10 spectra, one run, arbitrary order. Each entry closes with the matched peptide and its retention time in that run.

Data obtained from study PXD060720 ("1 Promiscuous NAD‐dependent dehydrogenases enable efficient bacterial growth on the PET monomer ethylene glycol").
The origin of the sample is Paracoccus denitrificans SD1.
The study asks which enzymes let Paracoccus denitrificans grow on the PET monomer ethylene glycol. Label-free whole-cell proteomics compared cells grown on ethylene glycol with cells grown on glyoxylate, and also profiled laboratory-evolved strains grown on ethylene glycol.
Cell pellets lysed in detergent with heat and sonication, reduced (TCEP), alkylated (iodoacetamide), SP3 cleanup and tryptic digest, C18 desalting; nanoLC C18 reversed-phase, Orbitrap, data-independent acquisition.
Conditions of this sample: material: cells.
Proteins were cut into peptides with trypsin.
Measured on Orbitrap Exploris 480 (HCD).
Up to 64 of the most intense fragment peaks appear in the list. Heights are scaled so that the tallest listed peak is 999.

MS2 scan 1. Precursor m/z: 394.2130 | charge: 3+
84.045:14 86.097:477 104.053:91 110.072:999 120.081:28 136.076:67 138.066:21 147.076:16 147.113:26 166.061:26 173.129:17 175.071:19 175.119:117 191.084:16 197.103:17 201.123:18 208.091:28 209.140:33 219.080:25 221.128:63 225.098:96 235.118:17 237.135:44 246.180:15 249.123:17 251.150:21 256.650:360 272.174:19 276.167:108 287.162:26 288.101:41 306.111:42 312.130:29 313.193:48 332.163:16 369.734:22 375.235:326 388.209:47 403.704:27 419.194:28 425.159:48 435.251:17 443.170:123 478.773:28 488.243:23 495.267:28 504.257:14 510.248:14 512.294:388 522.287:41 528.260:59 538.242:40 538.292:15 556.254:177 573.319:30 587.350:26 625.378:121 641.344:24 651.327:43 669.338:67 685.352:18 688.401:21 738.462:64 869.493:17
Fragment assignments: 175.119 = y1, 276.167 = y2, 375.235 = y3, 512.294 = y4, 256.650 = y4^2, 625.378 = y5, 313.193 = y5^2, 738.462 = y6, 369.734 = y6^2, 435.251 = y7^2, 478.773 = y8^2, 522.287 = y9^2, 225.098 = b2, 312.130 = b3, 443.170 = b4, 556.254 = b5, 669.338 = b6, 403.704 = b7^2, 495.267 = y4-NH3, 425.159 = b4-H2O, 538.242 = b5-H2O, 651.327 = b6-H2O, 197.103 = a2, 528.260 = a5, 641.344 = a6, 388.209 = parent-H2O^3, 147.076 = SS-CO internal, 173.129 = VT-CO internal, 175.071 = SS internal, 191.084 = SM-CO internal, 201.123 = VT internal, 209.140 = HV-CO internal, 219.080 = SM internal, 237.135 = HV internal, 251.150 = IH internal, 288.101 = SSM-H2O internal, 306.111 = SSM internal, 332.163 = SML internal, 419.194 = SSML internal, 86.097 = immonium L/I, 104.053 = immonium M, 110.072 = immonium H
Candidate peptides:
  HSSMLIHVTR 99%
RT (min): 27.1

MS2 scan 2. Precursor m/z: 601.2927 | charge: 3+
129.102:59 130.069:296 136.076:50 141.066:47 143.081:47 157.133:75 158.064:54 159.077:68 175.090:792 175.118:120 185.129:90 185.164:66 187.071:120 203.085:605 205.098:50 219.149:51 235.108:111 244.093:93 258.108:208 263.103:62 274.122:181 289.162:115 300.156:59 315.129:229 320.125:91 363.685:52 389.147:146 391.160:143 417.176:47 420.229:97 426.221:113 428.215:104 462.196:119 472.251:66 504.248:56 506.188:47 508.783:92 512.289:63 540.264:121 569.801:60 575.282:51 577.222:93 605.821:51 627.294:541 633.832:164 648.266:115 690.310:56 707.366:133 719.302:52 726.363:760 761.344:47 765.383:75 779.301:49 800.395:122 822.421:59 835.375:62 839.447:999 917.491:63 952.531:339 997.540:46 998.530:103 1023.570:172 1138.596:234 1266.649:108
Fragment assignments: 175.118 = y1, 289.162 = y3, 426.221 = y4, 540.264 = y5, 627.294 = y6, 726.363 = y7, 363.685 = y7^2, 839.447 = y8, 420.229 = y8^2, 952.531 = y9, 1023.570 = y10, 512.289 = y10^2, 1138.596 = y11, 569.801 = y11^2, 1266.649 = y13, 633.832 = y13^2, 707.366 = y14^2, 800.395 = y16^2, 203.085 = b2, 274.122 = b3, 389.147 = b4, 779.301 = b8, 205.098 = y4-NH3^2, 822.421 = y8-NH3, 175.090 = a2, 143.081 = AA internal, 157.133 = AI-CO internal, 159.077 = AD-CO internal, 185.129 = AI internal, 187.071 = AD internal, 235.108 = DF-CO internal, 244.093 = GAD internal, 258.108 = AAD internal, 263.103 = DF internal, 300.156 = DAI internal, 315.129 = GADA internal, 320.125 = DFG internal, 391.160 = ADFG internal
Candidate peptides:
  MAADFGADAIIVSNHGGR 99%
RT (min): 56.8

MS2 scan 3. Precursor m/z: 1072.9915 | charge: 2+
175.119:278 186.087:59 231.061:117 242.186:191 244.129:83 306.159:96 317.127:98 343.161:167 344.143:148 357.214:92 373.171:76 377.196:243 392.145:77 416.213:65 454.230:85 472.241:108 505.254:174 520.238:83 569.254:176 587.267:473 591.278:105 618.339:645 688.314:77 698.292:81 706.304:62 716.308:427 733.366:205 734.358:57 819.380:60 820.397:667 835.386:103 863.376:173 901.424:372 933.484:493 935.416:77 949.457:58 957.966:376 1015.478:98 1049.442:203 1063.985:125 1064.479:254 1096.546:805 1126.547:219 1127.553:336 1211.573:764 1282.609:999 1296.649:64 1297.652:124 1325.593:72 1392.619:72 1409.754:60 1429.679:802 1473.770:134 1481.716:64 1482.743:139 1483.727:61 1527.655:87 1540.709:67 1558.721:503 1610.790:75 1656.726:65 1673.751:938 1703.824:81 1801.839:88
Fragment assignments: 175.119 = y1, 306.159 = y2, 377.196 = y3, 505.254 = y4, 618.339 = y5, 733.366 = y6, 820.397 = y7, 933.484 = y8, 1096.546 = y9, 1211.573 = y10, 1282.609 = y11, 1429.679 = y12, 1558.721 = y13, 1673.751 = y14, 1801.839 = y15, 901.424 = y15^2, 957.966 = y16^2, 1015.478 = y17^2, 231.061 = b2, 344.143 = b3, 472.241 = b4, 587.267 = b5, 716.308 = b6, 863.376 = b7, 1049.442 = b9, 1325.593 = b11, 1527.655 = b13, 1540.709 = y13-H2O, 1656.726 = y14-NH3, 949.457 = y16-NH3^2, 454.230 = b4-H2O, 569.254 = b5-H2O, 698.292 = b6-H2O, 688.314 = a6, 835.386 = a7, 1063.985 = parent-H2O^2, 1064.479 = parent-NH3^2, 242.186 = LK internal, 244.129 = KD internal, 357.214 = DLK internal, 373.171 = KDE internal, 392.145 = DEF internal, 520.238 = KDEF internal
Candidate peptides:
  DDLKDEFADYLSDLQAMR 99%
RT (min): 103.5

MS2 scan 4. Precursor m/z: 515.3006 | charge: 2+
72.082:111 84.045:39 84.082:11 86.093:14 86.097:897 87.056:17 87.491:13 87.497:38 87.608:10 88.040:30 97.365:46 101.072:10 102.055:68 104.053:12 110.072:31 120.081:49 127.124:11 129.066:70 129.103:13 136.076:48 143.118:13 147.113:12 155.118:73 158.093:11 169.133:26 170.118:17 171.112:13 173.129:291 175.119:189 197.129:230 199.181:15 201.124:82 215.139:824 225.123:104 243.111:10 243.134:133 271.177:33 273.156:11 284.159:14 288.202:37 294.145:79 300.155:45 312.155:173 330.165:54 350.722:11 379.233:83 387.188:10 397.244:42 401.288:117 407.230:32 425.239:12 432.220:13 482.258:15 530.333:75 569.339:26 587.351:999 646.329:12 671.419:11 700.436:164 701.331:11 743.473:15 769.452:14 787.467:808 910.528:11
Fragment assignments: 175.119 = y1, 288.202 = y2, 401.288 = y3, 530.333 = y4, 587.351 = y5, 700.436 = y6, 350.722 = y6^2, 787.467 = y7, 243.134 = b2, 330.165 = b3, 158.093 = y1-NH3, 271.177 = y2-NH3, 569.339 = y5-H2O, 769.452 = y7-H2O, 225.123 = b2-H2O, 312.155 = b3-H2O, 425.239 = b4-H2O, 482.258 = b5-H2O, 102.055 = a1, 215.139 = a2, 143.118 = IG-CO internal, 171.112 = IG internal, 173.129 = IS-CO internal, 201.124 = IS internal, 300.155 = IGE internal, 387.188 = SIGE internal, 84.045 = immonium E-H2O, 86.097 = immonium L/I
Candidate peptides:
  EISIGELLR 99%
RT (min): 77.7

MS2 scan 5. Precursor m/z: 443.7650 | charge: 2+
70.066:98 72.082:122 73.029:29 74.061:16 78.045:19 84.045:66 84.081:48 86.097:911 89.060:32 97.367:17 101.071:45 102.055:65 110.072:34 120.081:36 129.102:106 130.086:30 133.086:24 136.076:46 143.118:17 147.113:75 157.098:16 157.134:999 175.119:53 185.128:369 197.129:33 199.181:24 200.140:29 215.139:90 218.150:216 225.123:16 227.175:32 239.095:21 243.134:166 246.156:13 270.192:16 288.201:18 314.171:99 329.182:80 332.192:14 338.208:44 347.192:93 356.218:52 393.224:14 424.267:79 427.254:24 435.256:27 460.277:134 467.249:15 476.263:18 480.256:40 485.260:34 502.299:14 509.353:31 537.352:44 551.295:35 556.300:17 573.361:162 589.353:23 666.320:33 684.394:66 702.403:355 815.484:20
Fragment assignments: 147.113 = y1, 218.150 = y2, 347.192 = y3, 460.277 = y4, 573.361 = y5, 702.403 = y6, 815.484 = y7, 185.128 = b2, 314.171 = b3, 427.254 = b4, 129.102 = y1-H2O, 130.086 = y1-NH3, 200.140 = y2-H2O, 329.182 = y3-H2O, 684.394 = y6-H2O, 157.134 = a2, 435.256 = parent-NH3^2, 199.181 = IL-CO internal, 215.139 = LE-CO internal, 225.123 = LE-H2O internal, 227.175 = IL internal, 243.134 = LE internal, 338.208 = LEI-H2O internal, 356.218 = LEI internal, 485.260 = EILE internal, 84.045 = immonium E-H2O, 84.081 = immonium K-NH3, 86.097 = immonium L/I, 102.055 = immonium E
Candidate peptides:
  ALEILEAK 99%
RT (min): 47.0

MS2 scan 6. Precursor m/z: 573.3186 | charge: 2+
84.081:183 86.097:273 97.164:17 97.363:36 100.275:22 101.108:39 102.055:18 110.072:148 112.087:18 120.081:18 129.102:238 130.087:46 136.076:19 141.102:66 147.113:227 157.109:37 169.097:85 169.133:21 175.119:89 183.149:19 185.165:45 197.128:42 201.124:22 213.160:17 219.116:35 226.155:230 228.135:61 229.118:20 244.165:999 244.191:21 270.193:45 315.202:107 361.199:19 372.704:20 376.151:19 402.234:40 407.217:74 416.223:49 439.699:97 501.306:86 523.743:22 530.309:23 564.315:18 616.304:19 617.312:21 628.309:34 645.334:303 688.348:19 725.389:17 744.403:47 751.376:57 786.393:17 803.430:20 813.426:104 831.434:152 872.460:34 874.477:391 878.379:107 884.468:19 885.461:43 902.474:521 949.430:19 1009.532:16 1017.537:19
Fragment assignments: 147.113 = y1, 244.165 = y2, 315.202 = y3, 402.234 = y4, 501.306 = y5, 270.193 = b2, 530.309 = b4, 645.334 = b5, 744.403 = b6, 372.704 = b6^2, 831.434 = b7, 416.223 = b7^2, 902.474 = b8, 129.102 = y1-H2O, 130.087 = y1-NH3, 226.155 = y2-H2O, 628.309 = b5-NH3, 813.426 = b7-H2O, 407.217 = b7-H2O^2, 884.468 = b8-H2O, 874.477 = a8, 564.315 = parent-H2O^2, 141.102 = AP-CO internal, 169.097 = AP internal, 376.151 = PYD internal, 84.081 = immonium K-NH3, 86.097 = immonium L/I, 101.108 = immonium K, 112.087 = immonium R-NH3, 136.076 = immonium Y
Candidate peptides:
  RLPYDVSAPK 99%
RT (min): 31.9

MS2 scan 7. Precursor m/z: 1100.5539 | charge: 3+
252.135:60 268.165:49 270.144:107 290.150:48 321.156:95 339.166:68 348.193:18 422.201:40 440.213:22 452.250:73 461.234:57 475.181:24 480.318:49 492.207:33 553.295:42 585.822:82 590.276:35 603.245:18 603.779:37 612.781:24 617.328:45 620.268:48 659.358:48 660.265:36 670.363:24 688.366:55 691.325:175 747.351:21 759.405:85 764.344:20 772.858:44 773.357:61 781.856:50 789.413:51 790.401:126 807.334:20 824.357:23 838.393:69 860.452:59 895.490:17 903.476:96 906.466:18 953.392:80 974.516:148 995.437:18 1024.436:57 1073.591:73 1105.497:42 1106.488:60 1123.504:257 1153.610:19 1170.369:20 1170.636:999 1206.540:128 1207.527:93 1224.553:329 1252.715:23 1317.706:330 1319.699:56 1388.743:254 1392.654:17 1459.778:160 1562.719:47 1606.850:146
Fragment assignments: 461.234 = y4, 590.276 = y5, 691.325 = y6, 790.401 = y7, 903.476 = y8, 974.516 = y9, 1073.591 = y10, 1170.636 = y11, 585.822 = y11^2, 1317.706 = y12, 659.358 = y12^2, 1388.743 = y13, 1459.778 = y14, 1606.850 = y15, 492.207 = b4, 620.268 = b5, 824.357 = b7, 953.392 = b8, 1024.436 = b9, 1123.504 = b10, 1224.553 = b11, 1392.654 = b13, 1153.610 = y11-NH3, 475.181 = b4-NH3, 603.245 = b5-NH3, 660.265 = b6-NH3, 807.334 = b7-NH3, 1105.497 = b10-H2O, 1106.488 = b10-NH3, 1206.540 = b11-H2O, 1207.527 = b11-NH3, 1562.719 = b15-H2O, 252.135 = TPA-H2O internal, 268.165 = PVA internal, 270.144 = TPA internal, 290.150 = FAA internal, 348.193 = SLF internal, 480.318 = PVALV internal, 617.328 = PATSLF internal
Candidate peptides:
  QYEAQGFEAVTPATSLFAAFPVALVTENAEK 99%
RT (min): 116.0

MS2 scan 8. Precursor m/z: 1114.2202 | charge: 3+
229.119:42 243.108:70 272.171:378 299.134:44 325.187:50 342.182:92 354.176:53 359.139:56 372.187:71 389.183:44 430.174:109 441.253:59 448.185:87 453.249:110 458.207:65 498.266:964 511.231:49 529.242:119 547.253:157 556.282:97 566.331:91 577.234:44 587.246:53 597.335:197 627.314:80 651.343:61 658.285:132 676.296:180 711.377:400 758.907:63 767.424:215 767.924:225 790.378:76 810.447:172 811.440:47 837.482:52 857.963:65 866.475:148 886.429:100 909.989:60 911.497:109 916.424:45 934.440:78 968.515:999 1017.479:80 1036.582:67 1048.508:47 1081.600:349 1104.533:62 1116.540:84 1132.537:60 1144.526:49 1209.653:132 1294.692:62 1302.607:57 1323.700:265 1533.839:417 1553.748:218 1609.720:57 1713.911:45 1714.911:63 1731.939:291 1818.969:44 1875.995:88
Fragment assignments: 272.171 = y2, 498.266 = y4, 597.335 = y5, 711.377 = y6, 810.447 = y7, 911.497 = y8, 968.515 = y9, 1081.600 = y10, 1209.653 = y11, 1323.700 = y12, 1533.839 = y14, 767.424 = y14^2, 1731.939 = y16, 866.475 = y16^2, 1818.969 = y17, 909.989 = y17^2, 1875.995 = y18, 448.185 = b5, 547.253 = b6, 676.296 = b7, 886.429 = b9, 1017.479 = b10, 1116.540 = b11, 1302.607 = b13, 1609.720 = b16, 758.907 = y14-NH3^2, 1714.911 = y16-NH3, 857.963 = y16-NH3^2, 299.134 = b4-H2O, 430.174 = b5-H2O, 529.242 = b6-H2O, 658.285 = b7-H2O, 229.119 = VE internal, 243.108 = NQ internal, 325.187 = PIN internal, 342.182 = PIM internal, 372.187 = GTVN internal, 389.183 = ASMV internal, 441.253 = PIMV internal, 453.249 = PINQ internal, 556.282 = PIMVD internal, 566.331 = PINQI internal, 627.314 = PIMVDA internal, 651.343 = PTPINQ internal, 767.924 = y14^2 13C
Candidate peptides:
  ASASMVEPIMVDAYGSPTPINQIGTVNVPEPR 99%
RT (min): 91.7

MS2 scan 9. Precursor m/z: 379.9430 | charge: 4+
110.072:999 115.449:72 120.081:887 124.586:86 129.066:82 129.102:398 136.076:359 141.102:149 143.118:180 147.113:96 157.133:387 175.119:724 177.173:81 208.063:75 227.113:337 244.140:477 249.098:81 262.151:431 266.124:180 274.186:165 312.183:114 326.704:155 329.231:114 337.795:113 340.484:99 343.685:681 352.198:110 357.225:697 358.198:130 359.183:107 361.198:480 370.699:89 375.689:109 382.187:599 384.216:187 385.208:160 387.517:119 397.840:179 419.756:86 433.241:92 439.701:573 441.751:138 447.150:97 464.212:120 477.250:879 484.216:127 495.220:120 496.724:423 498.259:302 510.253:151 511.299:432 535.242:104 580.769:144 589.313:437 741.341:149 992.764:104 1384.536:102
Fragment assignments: 175.119 = y1, 361.198 = y2, 498.259 = y3, 741.341 = y5, 439.701 = y6^2, 580.769 = y9^2, 387.517 = y9^3, 477.250 = y11^3, 244.140 = b2, 357.225 = b3, 511.299 = b5, 510.253 = b9^2, 495.220 = y7-NH3^2, 227.113 = b2-NH3, 329.231 = a3, 375.689 = parent-NH3^4, 266.124 = QH internal, 110.072 = immonium H
Candidate peptides:
  SRLPGQHQDHWR 99%
RT (min): 16.4

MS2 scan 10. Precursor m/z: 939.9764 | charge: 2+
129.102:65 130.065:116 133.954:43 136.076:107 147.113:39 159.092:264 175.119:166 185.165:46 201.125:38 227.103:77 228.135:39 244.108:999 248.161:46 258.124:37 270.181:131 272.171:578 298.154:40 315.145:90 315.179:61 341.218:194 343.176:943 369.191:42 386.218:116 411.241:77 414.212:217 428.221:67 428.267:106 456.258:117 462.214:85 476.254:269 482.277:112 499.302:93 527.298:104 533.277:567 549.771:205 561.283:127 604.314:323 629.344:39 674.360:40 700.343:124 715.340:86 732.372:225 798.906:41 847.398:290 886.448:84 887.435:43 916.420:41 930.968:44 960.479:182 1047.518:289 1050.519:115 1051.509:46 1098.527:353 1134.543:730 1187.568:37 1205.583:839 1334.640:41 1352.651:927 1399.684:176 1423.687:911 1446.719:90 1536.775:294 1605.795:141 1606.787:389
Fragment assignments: 147.113 = y1, 248.161 = y2, 476.254 = y4, 533.277 = y5, 604.314 = y6, 732.372 = y7, 847.398 = y8, 960.479 = y9, 1047.518 = y10, 1134.543 = y11, 1205.583 = y12, 1352.651 = y13, 1423.687 = y14, 1536.775 = y15, 244.108 = b2, 343.176 = b3, 456.258 = b4, 527.298 = b5, 674.360 = b6, 129.102 = y1-H2O, 715.340 = y7-NH3, 1187.568 = y12-H2O, 1334.640 = y13-H2O, 315.179 = a3, 428.267 = a4, 499.302 = a5, 930.968 = parent-H2O^2, 201.125 = SL internal, 270.181 = GVI internal, 341.218 = GVIA internal, 159.092 = immonium W
Candidate peptides:
  WGVIAFASSLDQAGPMTK 99%
RT (min): 94.0